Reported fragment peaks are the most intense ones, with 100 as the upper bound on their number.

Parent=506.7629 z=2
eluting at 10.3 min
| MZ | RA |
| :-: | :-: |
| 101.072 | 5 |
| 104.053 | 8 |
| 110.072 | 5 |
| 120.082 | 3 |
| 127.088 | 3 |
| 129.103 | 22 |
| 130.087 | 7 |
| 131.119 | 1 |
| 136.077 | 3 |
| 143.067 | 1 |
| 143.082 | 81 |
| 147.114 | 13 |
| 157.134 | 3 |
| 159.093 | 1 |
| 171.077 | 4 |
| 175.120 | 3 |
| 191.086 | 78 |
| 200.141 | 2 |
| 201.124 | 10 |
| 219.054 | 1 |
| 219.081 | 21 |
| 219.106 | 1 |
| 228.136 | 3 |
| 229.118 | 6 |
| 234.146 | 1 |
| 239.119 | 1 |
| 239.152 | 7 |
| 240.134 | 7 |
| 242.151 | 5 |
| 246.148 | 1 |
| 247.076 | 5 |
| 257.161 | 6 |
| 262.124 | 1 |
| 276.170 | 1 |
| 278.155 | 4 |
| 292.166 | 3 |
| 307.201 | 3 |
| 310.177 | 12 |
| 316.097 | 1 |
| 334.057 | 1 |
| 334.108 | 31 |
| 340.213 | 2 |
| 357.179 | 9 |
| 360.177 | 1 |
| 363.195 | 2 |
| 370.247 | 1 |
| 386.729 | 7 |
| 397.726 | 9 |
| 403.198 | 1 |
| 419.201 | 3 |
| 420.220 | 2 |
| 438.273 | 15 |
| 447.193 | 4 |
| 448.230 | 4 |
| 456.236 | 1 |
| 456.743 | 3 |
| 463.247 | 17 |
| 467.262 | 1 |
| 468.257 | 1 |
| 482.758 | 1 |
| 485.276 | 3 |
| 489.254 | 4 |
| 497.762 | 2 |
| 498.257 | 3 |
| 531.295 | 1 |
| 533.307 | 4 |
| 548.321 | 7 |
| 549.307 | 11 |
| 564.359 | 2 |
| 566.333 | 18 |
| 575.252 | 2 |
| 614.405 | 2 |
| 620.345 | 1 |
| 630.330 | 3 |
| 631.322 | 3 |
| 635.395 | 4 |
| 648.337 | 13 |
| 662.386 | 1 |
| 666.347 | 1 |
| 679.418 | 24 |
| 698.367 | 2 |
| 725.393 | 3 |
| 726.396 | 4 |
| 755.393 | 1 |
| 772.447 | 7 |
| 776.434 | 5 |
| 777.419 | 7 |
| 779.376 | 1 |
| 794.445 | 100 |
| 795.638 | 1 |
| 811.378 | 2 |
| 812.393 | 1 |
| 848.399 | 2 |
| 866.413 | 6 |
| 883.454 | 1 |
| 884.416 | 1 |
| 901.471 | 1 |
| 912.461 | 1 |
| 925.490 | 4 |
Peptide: SMDIQKYK
Posterior probability: 0.99
Mods: none
Formula: C44H73N11O14S
Monoisotopic mass: 1011.5059 Da
Bonds covered: 7 of 7
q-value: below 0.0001
Protein match: C-terminal-processing peptidase S41A (DEACI_0327, A0A8S0X320)
Protein positions: 223-230
Organism: Acididesulfobacillus acetoxydans
Measured neutral mass: 1011.511 Da
Order not shown by the fragments: none
Peak labels: {"101.072": "imm Q", "104.053": "imm M", "129.103": "y1-H2O", "130.087": "y1-NH3", "136.077": "imm Y", "147.114": "y1", "191.086": "a2", "201.124": "internal DI-CO", "219.081": "b2", "229.118": "internal DI", "242.151": "internal IQ", "247.076": "internal MD", "257.161": "internal QK", "292.166": "y2-H2O", "310.177": "y2", "316.097": "b3-H2O", "334.108": "b3", "340.213": "y5++", "357.179": "internal DIQ", "370.247": "internal IQK", "397.726": "y6++", "419.201": "a4", "438.273": "y3", "447.193": "b4", "463.247": "y7++", "485.276": "internal DIQK", "497.762": "precursor-H2O++", "533.307": "internal IQKY", "548.321": "y4-H2O", "549.307": "y4-NH3", "566.333": "y4", "575.252": "b5", "662.386": "y5-NH3", "679.418": "y5", "776.434": "y6-H2O", "777.419": "y6-NH3", "794.445": "y6", "848.399": "b7-H2O", "866.413": "b7", "925.490": "y7"}

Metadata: This one is from Acididesulfobacillus acetoxydans. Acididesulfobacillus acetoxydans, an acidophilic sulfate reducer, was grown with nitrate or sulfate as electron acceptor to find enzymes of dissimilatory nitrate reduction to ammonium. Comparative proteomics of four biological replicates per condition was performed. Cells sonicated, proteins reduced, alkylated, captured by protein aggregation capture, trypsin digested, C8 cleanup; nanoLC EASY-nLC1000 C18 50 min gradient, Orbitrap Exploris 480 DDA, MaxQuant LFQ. Recorded for this sample: strain: DSM 29876; material: cells; medium: anoxic basal medium with glycerol and yeast extract; time: mid-exponential phase; treatment: nitrate as electron acceptor (20 mM nitrate). Digestion was done with trypsin. The peptide ions were fragmented by HCD; the mass spectrometer was Orbitrap Exploris 480.